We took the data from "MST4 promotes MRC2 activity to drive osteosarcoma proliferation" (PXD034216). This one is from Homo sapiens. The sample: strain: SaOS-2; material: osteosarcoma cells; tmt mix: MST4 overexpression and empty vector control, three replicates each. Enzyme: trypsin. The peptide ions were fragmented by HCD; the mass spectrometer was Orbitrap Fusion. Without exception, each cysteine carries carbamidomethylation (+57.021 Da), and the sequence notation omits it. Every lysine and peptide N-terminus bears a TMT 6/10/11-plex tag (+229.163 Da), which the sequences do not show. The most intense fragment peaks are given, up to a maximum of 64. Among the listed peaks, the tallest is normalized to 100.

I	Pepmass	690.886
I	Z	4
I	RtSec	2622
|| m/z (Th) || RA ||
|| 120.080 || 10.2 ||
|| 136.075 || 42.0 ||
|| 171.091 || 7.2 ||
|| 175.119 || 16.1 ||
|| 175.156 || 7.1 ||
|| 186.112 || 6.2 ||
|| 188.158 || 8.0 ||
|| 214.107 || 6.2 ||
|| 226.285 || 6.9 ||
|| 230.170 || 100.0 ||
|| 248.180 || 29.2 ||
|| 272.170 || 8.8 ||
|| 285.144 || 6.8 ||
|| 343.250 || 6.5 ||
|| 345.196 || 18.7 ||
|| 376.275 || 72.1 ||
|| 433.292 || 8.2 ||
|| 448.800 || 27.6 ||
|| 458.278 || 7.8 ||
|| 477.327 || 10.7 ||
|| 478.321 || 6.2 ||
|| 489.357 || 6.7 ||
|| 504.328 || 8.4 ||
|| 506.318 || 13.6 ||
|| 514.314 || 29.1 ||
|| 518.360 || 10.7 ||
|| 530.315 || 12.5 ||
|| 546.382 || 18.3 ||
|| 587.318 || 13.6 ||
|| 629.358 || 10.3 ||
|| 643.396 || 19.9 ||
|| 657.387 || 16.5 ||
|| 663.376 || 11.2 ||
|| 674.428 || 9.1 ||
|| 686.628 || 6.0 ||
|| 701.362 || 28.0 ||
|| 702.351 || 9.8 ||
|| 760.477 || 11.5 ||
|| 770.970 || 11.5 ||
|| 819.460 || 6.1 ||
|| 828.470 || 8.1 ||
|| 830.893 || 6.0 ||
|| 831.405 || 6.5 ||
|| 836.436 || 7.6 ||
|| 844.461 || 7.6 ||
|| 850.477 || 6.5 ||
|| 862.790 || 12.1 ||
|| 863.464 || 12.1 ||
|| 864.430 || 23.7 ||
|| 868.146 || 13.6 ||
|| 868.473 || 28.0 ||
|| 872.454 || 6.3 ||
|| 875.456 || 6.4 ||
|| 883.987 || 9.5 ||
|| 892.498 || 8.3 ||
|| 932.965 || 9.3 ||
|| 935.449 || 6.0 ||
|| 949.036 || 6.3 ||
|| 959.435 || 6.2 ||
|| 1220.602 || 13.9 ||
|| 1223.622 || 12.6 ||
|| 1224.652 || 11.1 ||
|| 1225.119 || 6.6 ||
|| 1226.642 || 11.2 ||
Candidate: DIENYIQDGKDDYKK
Confidence in the match: high, 99%
Elemental formula: C112[13C]16H202N24[15N]4O38
Calculated monoisotopic mass: 2759.5153 Da
Bonds covered: 11 of 14
Protein: DNA repair protein RAD50 (RAD50, Q92878)
Order not shown by the fragments: G9-D11, Y13-K14
Annotated peaks: 136.075: immonium Y | 230.170: tag ion | 345.196: b1 | 376.275: y1 | 448.800: y3^2+ | 458.278: b2 | 506.318: y4^2+ | 514.314: y7^3+ | 530.315: DGK internal | 587.318: b3 | 686.628: p-NH3^4+ | 701.362: b4 | 770.970: y7^2+ | 828.470: y8^2+ | 836.436: a5 | 864.430: b5 | 875.456: b11^2+ | 883.987: y9-NH3^2+ | 892.498: y9^2+ | 932.965: b12^2+ | 949.036: y10^2+ | 1220.602: b8